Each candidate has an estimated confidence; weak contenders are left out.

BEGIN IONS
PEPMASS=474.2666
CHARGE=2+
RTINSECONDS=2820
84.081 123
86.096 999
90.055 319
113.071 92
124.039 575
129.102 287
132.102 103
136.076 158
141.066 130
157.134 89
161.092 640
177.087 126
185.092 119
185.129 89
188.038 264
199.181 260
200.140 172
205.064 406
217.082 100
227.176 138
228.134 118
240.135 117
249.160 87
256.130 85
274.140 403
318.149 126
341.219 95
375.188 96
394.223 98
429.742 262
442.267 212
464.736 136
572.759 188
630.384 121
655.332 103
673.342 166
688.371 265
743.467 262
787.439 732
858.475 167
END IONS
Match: GM(+15.99)IEKLVAA (near certain)
Mods: oxidation on M2 | Molecular formula: C41H74N10O13S | Theoretical neutral mass: 946.5158 Da | Error: +3.1 ppm | Share of listed intensity explained: 54% | Backbone bonds with an ion: 5 of 8 | Protein's organism: Homo sapiens | Order taken from the database: G1-M2, E4-L6
Matched peaks:
immonium K-NH3: 84.081
immonium L/I: 86.096
y1: 90.055
b2-CH4SO: 141.066
y2: 161.092
b2: 205.064
b3: 318.149
b7^2: 394.223
b8^2: 429.742
p-CH4SO^2: 442.267
y6: 630.384
b6: 688.371
y7: 743.467
b7: 787.439
b8: 858.475

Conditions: Taxon: Homo sapiens. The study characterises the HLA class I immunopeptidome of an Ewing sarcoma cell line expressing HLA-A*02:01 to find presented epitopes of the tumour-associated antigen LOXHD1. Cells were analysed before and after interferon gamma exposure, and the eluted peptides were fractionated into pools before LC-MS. No enzymatic digestion preceded the measurement of these peptides. Instrument used: Orbitrap Fusion. Fragmentation used: HCD.